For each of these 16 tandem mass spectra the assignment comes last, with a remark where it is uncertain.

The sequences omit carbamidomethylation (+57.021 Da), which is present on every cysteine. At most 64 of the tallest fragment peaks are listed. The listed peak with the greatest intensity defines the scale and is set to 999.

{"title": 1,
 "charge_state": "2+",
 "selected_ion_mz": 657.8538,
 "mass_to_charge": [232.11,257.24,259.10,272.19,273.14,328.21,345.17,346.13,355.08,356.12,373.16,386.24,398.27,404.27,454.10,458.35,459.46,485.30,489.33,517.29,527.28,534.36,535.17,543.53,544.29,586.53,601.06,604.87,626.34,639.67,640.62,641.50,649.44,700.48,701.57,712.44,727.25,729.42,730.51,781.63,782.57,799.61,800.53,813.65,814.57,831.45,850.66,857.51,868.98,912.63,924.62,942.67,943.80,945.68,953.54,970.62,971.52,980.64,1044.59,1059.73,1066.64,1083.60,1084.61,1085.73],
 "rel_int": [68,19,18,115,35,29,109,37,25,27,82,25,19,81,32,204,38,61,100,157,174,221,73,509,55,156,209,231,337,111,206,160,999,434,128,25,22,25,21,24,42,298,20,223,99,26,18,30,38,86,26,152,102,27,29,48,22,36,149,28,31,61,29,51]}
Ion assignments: 232.11 (y2); 328.21 (y3-NH3); 345.17 (a3 or y3); 355.08 (b3-H2O); 356.12 (b3-NH3); 373.16 (b3); 458.35 (y4); 459.46 (y4 isotope); 485.30 (b4-NH3); 543.53 (y9^2); 586.53 (y5); 601.06 (y10^2); 700.48 (y6); 701.57 (y6 isotope); 712.44 (b6-NH3); 729.42 (b6); 813.65 (y7); 814.57 (y7 isotope); 857.51 (b7); 924.62 (y8-H2O); 942.67 (y8); 943.80 (y8 isotope); 953.54 (b8-NH3); 970.62 (b8); 971.52 (b8 isotope); 1066.64 (b9-NH3); 1083.60 (b9); 1084.61 (b9 isotope); 1085.73 (y9)
Candidate sequences:
#1 NDE(+14.02)ELNKLLGR (90%)
Calculated monoisotopic mass: 1313.6939 Da
Explained intensity: 43%
Residues the ladder does not order: G10-R11

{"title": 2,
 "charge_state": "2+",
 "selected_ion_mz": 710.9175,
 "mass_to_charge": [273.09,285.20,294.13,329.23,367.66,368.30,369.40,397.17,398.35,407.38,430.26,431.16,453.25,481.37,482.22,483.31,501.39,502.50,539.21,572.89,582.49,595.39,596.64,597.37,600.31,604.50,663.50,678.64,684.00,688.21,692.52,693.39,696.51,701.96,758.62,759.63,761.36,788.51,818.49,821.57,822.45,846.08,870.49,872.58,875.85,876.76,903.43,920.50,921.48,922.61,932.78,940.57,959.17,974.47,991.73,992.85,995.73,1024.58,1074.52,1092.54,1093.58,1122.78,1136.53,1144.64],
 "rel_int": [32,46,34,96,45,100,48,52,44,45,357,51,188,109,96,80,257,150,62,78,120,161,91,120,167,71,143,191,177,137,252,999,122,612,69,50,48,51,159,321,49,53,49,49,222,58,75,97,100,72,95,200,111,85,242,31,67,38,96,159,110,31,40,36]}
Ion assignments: no assignments
Candidate sequences: no confident match

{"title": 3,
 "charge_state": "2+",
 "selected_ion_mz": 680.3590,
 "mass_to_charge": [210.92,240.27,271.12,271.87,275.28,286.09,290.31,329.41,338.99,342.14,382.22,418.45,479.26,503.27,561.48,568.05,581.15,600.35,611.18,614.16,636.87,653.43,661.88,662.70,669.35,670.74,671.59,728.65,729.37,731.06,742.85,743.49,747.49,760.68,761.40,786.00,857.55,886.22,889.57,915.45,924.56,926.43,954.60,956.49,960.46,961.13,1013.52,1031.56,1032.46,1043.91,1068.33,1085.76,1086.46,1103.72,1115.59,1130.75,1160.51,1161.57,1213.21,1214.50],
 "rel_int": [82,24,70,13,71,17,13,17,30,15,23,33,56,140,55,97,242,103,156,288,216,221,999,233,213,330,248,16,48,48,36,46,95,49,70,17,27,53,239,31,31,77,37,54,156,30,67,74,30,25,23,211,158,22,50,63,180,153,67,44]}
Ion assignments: no assignments
Candidate sequences: none found

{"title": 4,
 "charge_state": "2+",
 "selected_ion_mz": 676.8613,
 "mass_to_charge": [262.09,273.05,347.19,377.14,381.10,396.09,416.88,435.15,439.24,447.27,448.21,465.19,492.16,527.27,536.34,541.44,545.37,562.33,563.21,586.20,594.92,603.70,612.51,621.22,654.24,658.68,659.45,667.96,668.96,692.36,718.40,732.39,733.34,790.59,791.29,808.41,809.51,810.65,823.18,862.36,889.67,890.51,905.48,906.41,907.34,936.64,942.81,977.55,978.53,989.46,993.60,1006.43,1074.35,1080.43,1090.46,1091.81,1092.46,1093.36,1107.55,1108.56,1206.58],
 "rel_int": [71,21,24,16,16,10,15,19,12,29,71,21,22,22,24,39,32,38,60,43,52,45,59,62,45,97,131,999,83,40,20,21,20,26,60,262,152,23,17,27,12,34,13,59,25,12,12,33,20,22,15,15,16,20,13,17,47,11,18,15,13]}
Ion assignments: 273.05 (b2); 347.19 (y3); 527.27 (b5-H2O); 612.51 (y12^2); 654.24 (y6); 667.96 (precursor-H2O^2); 808.41 (y8); 809.51 (y8 isotope); 890.51 (b9-NH3); 989.46 (b10-NH3)
Candidate sequences:
#1 EE(+14.02)SGKPGAHVTVK (80%)
#2 E(+14.02)ESGKPGAHVTVK (10%)

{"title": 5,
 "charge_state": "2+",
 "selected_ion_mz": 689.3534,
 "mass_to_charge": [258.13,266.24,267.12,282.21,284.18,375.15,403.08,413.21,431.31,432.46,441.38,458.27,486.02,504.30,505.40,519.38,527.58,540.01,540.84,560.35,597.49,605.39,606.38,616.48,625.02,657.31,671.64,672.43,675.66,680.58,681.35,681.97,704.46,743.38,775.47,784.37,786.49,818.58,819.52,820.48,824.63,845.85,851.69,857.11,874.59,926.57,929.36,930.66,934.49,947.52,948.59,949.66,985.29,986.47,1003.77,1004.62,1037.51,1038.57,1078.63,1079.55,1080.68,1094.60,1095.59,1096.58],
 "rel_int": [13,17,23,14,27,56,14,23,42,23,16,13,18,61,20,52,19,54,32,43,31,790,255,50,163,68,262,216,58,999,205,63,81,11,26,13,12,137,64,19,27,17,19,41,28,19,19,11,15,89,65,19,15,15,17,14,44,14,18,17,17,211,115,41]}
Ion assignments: 267.12 (b2-NH3); 284.18 (b2); 375.15 (y3); 413.21 (b3-H2O); 431.31 (b3); 504.30 (y4); 505.40 (y4 isotope); 560.35 (b4); 657.31 (b5-NH3); 680.58 (precursor-H2O^2); 704.46 (y6); 818.58 (y7); 819.52 (y7 isotope); 874.59 (b7); 947.52 (y8); 948.59 (y8 isotope); 1094.60 (y9); 1095.59 (y9 isotope)
Candidate sequences:
#1 (+26.02)-EKFENSIESLR (80%)
#2 anything else (20%)

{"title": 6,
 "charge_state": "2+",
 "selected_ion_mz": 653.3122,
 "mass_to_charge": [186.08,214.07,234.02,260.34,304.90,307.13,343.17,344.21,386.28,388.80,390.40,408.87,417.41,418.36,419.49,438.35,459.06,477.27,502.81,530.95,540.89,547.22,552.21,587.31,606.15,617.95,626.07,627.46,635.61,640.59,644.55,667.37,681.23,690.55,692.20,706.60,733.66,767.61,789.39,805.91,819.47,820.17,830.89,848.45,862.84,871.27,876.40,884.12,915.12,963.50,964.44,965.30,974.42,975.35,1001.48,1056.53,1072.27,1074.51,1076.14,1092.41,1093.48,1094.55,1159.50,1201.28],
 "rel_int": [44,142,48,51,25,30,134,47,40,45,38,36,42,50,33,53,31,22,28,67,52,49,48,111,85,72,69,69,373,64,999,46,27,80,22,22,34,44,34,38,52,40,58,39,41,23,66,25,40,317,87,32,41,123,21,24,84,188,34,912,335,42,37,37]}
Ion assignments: 186.08 (a2); 214.07 (b2); 234.02 (y2); 343.17 (b3); 418.36 (y4); 547.22 (y5); 587.31 (y11-H2O^2); 644.55 (precursor-H2O^2); 690.55 (y6); 819.47 (y7); 871.27 (b8-NH3); 876.40 (y8); 963.50 (y9); 964.44 (y9 isotope); 1001.48 (b9); 1072.27 (b10); 1074.51 (y10-H2O); 1092.41 (y10); 1093.48 (y10 isotope); 1159.50 (b11)
Candidate sequences:
#1 NVESGEE(+14.02)ELASK (70%)
#2 NVESGEEE(+14.02)LASK (10%)
#3 NVESGE(+14.02)EELASK (10%)

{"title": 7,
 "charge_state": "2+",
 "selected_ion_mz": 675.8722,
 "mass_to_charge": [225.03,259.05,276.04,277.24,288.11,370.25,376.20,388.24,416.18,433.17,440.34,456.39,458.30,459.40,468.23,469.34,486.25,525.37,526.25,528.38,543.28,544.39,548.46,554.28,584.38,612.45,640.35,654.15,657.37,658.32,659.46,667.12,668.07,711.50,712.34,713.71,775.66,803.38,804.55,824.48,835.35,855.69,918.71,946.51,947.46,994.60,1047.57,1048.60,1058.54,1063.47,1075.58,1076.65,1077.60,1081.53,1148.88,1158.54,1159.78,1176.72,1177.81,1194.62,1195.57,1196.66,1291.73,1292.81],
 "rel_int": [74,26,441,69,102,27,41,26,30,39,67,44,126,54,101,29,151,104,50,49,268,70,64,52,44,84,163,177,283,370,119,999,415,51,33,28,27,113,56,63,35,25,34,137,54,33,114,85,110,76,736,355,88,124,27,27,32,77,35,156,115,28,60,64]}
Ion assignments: 259.05 (y2-NH3); 276.04 (y2); 388.24 (y3-NH3); 640.35 (b6); 667.12 (precursor-H2O^2); 803.38 (b7); 804.55 (b7 isotope); 824.48 (y6); 946.51 (b8); 947.46 (b8 isotope); 994.60 (y8); 1047.57 (a9); 1058.54 (b9-NH3); 1063.47 (y9-H2O); 1075.58 (b9); 1076.65 (b9 isotope); 1081.53 (y9); 1158.54 (b10-H2O); 1194.62 (y10); 1195.57 (y10 isotope)
Candidate sequences:
#1 RISGLIYE(+14.02)ETR (90%)
Calculated monoisotopic mass: 1349.7303 Da
Explained intensity: 51%
Residues the ladder does not order: G4-L5, T10-R11

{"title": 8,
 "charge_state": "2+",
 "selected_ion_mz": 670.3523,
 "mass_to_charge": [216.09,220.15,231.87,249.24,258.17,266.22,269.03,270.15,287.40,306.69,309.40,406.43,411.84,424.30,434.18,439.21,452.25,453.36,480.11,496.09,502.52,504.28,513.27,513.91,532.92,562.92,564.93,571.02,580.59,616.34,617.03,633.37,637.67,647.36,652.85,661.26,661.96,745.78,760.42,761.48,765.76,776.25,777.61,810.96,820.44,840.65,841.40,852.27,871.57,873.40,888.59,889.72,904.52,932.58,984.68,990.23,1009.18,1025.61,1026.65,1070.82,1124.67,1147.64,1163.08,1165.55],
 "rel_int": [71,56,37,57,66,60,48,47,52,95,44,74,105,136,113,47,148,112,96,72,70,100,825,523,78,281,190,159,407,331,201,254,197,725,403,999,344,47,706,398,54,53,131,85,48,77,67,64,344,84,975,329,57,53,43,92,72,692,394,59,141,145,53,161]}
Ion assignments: 216.09 (b3); 424.30 (a5); 434.18 (b5-H2O); 452.25 (b5); 504.28 (y8-H2O^2); 513.27 (y8^2); 562.92 (y9^2); 647.36 (y5); 661.26 (precursor-H2O^2); 760.42 (y6); 761.48 (y6 isotope); 888.59 (y7); 889.72 (y7 isotope); 1025.61 (y8); 1026.65 (y8 isotope); 1124.67 (y9); 1147.64 (b11-H2O); 1165.55 (b11)
Candidate sequences:
#1 GSAVHQLSEE(+14.02)LR (40%)
#2 GSAVHQLSE(+14.02)ELR (40%)
#3 anything else (20%)

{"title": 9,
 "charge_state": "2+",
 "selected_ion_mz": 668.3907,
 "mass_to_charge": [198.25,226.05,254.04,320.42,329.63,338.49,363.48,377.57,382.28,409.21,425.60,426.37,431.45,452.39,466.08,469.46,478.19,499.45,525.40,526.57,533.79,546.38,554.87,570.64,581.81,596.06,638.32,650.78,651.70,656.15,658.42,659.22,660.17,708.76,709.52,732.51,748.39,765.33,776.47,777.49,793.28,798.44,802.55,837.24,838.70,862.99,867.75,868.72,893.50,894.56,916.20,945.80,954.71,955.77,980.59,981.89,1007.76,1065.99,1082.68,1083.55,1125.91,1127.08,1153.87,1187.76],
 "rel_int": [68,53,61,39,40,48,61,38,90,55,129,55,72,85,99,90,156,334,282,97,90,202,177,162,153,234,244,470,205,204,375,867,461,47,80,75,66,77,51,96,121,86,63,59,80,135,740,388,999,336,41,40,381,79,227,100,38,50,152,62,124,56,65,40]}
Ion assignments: 382.28 (b3); 425.60 (y8-H2O^2); 452.39 (b4-NH3); 469.46 (b4); 478.19 (y9^2); 499.45 (y4); 570.64 (y5); 659.22 (precursor-H2O^2); 748.39 (b7-H2O); 867.75 (y8); 868.72 (y8 isotope); 954.71 (y9); 955.77 (y9 isotope); 1082.68 (y10); 1083.55 (y10 isotope)
Candidate sequences:
#1 (+26.02)-LNQSPSLAPVKR (75%)
#2 anything else (25%)

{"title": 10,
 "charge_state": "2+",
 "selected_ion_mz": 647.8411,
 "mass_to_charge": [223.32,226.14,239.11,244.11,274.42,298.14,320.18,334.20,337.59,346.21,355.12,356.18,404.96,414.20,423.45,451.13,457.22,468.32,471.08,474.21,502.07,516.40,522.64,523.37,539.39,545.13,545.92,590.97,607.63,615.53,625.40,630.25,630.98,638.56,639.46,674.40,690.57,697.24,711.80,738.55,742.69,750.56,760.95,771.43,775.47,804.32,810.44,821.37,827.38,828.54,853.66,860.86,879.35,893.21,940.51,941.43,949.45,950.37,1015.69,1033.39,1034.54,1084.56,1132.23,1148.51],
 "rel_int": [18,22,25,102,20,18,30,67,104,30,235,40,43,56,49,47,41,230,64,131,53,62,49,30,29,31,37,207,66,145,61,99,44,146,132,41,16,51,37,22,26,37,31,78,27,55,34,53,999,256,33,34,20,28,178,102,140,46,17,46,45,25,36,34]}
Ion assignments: 346.21 (y3); 355.12 (b3); 356.18 (b3 isotope); 414.20 (y8^2); 451.13 (b4-NH3); 457.22 (y4-NH3); 468.32 (b4); 474.21 (y4); 545.13 (y5); 590.97 (y11^2); 638.56 (precursor-H2O^2); 804.32 (b8-NH3); 810.44 (y8-NH3); 821.37 (b8); 827.38 (y8); 828.54 (y8 isotope); 940.51 (y9); 941.43 (y9 isotope); 949.45 (b9); 950.37 (b9 isotope); 1148.51 (b11)
Candidate sequences:
#1 NPE(+14.02)LPNAAQAQK (80%)
#2 anything else (20%)

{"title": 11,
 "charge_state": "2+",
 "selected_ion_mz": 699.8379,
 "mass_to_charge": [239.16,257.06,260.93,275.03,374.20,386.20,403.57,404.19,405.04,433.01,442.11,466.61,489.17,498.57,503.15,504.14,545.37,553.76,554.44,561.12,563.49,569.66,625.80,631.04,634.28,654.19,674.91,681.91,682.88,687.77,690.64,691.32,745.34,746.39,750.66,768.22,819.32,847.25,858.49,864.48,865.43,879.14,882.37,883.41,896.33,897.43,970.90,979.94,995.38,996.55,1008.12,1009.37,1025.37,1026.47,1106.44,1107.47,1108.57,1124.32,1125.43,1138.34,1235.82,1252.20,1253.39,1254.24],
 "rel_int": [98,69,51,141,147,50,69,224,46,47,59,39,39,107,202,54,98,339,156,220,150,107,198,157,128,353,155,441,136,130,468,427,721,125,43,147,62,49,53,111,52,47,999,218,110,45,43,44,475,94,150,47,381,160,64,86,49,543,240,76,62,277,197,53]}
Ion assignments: no assignments
Candidate sequences: not identified

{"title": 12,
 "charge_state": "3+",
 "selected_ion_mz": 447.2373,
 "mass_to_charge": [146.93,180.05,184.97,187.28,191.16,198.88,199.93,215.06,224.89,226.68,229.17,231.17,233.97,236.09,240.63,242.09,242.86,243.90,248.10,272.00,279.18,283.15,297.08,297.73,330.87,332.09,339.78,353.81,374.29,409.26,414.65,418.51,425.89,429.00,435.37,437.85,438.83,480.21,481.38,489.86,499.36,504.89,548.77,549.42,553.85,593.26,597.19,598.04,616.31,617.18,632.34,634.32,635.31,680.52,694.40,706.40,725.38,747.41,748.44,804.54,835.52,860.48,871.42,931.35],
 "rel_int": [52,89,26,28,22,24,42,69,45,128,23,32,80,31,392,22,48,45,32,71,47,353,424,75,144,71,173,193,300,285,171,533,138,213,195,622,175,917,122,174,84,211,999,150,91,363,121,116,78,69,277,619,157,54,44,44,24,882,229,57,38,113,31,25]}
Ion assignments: 240.63 (b4^2); 272.00 (b2); 297.08 (b5^2); 353.81 (b6^2); 374.29 (y6^2); 409.26 (b3 or b7-H2O^2); 418.51 (b7^2); 480.21 (b4); 481.38 (b4 isotope); 489.86 (b8^2); 553.85 (b9^2); 593.26 (b5); 597.19 (b10^2); 616.31 (y5-H2O); 634.32 (y5); 635.31 (y5 isotope); 706.40 (b6); 747.41 (y6); 748.44 (y6 isotope); 835.52 (b7); 860.48 (y7)
Candidate sequences:
#1 RDHALLEE(+14.02)QSK (90%)
Calculated monoisotopic mass: 1338.6892 Da
Explained intensity: 53%
Residues the ladder does not order: R1-D2, H3-A4

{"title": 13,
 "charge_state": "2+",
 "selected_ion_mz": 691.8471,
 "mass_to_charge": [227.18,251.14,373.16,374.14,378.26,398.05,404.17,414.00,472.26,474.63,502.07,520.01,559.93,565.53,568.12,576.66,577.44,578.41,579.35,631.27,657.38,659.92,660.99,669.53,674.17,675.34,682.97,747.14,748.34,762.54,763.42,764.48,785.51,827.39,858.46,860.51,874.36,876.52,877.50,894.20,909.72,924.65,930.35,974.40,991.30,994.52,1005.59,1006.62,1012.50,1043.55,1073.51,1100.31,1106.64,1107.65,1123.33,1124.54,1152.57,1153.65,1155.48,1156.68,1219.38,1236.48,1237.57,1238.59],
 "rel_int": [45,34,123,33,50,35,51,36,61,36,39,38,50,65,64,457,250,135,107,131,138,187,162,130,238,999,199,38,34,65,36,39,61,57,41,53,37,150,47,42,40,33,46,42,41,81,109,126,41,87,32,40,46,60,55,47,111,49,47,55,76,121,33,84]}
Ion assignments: 373.16 (y3); 374.14 (y3 isotope); 378.26 (b3); 472.26 (y4); 576.66 (y9^2); 682.97 (precursor-H2O^2); 747.14 (b6-NH3); 762.54 (y6); 763.42 (y6 isotope); 858.46 (y7-H2O); 876.52 (y7); 877.50 (y7 isotope); 894.20 (b7-NH3); 1005.59 (y8); 1123.33 (b9); 1152.57 (y9); 1153.65 (y9 isotope); 1236.48 (b10); 1237.57 (b10 isotope)
Candidate sequences:
#1 TEM(+15.99)ENE(+14.02)FVLIK (90%)
Calculated monoisotopic mass: 1381.6799 Da
Explained intensity: 30%
Residues the ladder does not order: T1-E2, E6-F7

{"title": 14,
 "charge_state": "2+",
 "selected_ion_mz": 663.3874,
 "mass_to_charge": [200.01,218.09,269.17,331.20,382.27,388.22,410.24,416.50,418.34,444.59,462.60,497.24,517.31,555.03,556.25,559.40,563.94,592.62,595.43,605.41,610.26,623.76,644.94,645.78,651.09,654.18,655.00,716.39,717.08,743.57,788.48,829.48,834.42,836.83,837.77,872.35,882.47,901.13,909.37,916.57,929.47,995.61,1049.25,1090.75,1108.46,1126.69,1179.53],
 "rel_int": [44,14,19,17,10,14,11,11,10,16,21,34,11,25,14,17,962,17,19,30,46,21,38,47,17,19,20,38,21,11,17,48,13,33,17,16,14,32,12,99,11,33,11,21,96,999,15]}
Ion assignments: 200.01 (b2); 497.24 (b5); 563.94 (y10^2); 610.26 (b6); 716.39 (y6); 829.48 (y7); 916.57 (y8); 995.61 (b9); 1090.75 (b10-H2O); 1108.46 (b10); 1126.69 (y10)
Candidate sequences:
#1 AQPLSLE(+14.02)ELLAK (60%)
#2 AQPLSLEE(+14.02)LLAK (30%)

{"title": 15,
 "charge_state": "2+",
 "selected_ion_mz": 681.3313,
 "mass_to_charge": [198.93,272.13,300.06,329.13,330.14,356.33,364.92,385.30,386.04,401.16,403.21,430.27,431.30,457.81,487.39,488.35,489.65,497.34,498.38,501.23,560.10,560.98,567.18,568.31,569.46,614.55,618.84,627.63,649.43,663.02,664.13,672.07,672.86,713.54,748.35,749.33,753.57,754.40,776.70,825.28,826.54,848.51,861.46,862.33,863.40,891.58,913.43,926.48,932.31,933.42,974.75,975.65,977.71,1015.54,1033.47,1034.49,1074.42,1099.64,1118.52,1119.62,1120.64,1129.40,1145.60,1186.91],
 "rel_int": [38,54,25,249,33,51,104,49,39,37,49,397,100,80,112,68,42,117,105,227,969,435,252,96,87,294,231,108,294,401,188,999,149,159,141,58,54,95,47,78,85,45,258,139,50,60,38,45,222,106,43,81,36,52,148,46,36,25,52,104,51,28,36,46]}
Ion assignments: 329.13 (y3); 430.27 (y4); 431.30 (y4 isotope); 501.23 (y5); 614.55 (y6); 649.43 (b5); 672.07 (precursor-H2O^2); 713.54 (y7); 748.35 (b6); 749.33 (b6 isotope); 826.54 (y8); 861.46 (b7); 862.33 (b7 isotope); 932.31 (b8); 933.42 (b8 isotope); 1015.54 (b9-H2O); 1033.47 (b9); 1034.49 (b9 isotope)
Candidate sequences:
#1 (+42.01)-M(+15.99)GCEIVIATPGR (85%)
#2 anything else (15%)
Calculated monoisotopic mass: 1360.6479 Da
Explained intensity: 44%
Residues the ladder does not order: M1-E4, P10-R12

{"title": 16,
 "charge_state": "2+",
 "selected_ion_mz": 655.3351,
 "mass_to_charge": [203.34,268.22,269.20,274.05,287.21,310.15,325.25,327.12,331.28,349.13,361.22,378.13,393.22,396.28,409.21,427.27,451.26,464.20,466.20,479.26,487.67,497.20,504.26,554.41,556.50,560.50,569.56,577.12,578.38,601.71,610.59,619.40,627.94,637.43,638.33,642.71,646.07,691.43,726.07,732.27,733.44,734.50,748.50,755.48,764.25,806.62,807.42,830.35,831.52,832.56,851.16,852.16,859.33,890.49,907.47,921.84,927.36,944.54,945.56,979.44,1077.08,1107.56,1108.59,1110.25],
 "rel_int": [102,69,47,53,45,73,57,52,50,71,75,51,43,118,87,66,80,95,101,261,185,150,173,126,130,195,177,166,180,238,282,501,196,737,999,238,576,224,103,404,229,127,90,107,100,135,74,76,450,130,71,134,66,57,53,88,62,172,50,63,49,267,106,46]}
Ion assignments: 310.15 (y5^2); 349.13 (b3-NH3); 361.22 (y3); 451.26 (a4); 479.26 (b4); 504.26 (y4); 554.41 (y9^2); 578.38 (b5); 619.40 (y5); 646.07 (precursor-H2O^2); 691.43 (b6); 732.27 (y6); 733.44 (y6 isotope); 831.52 (y7); 832.56 (y7 isotope); 944.54 (y8); 945.56 (y8 isotope); 1107.56 (y9); 1108.59 (y9 isotope)
Candidate sequences:
#1 TTYLVLDE(+14.02)ADR (85%)
#2 anything else (15%)
Calculated monoisotopic mass: 1308.6561 Da
Explained intensity: 40%
Residues the ladder does not order: A9-R11

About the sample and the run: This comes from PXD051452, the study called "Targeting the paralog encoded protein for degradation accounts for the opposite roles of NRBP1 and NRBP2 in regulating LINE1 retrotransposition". Material from Homo sapiens was analysed. Cleavage enzyme: trypsin. Fragment m/z values are accurate only to about 0.5.